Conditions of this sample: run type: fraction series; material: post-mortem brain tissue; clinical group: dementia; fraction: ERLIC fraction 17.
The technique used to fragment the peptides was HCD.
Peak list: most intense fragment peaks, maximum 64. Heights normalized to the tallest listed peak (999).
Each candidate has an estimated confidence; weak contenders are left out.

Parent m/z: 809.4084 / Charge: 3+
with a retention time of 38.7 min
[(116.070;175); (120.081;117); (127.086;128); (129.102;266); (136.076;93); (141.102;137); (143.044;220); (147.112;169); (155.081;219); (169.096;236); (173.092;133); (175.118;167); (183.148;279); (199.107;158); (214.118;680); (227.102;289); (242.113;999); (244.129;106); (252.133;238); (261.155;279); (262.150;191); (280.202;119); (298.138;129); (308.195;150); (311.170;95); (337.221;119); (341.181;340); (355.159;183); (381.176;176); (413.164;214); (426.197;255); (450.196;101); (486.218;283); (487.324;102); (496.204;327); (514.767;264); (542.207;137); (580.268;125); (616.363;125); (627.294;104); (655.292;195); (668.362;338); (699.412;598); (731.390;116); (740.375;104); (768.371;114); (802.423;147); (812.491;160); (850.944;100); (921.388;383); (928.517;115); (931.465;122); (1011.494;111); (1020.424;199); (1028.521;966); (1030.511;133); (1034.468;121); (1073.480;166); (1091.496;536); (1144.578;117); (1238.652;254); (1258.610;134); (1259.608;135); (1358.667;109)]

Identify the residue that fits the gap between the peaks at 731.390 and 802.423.
The gap equals 71.033 and corresponds to alanine (A), which has a residue mass of 71.037.

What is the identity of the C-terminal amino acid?
K = lysine.

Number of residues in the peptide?
Residue count: 24.

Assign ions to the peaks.
147.112,y1 +K
261.155,y2 +N
487.324,y4 +LL
616.363,y5 +E
731.390,y6 +D
802.423,y7 +A
931.465,y8 +E
1028.521,y9 +P
514.767,y9^2
1238.652,y11 +PI
668.362,y12^2 +P
169.096,b2 +AP
311.170,b4 +AA
426.197,b5 +D
580.268,b7 +PG
921.388,b10 +PED
1034.468,b11 +I
1091.496,b12 +G
129.102,y1-H2O
244.129,y2-NH3
1011.494,y9-NH3
1073.480,b12-H2O
141.102,a2
252.133,internal PGP
298.138,internal PEA
308.195,internal PPI
355.159,internal PAAD
381.176,internal PGPE
413.164,internal PEAD
496.204,internal PGPED
542.207,internal PEADE
655.292,internal PEADEL

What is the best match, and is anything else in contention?
- APAADPGPEDIGPPIPEADELLNK (confidence 0.99)

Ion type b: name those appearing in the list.
b2, b4, b5, b7, b10, b11 and b12.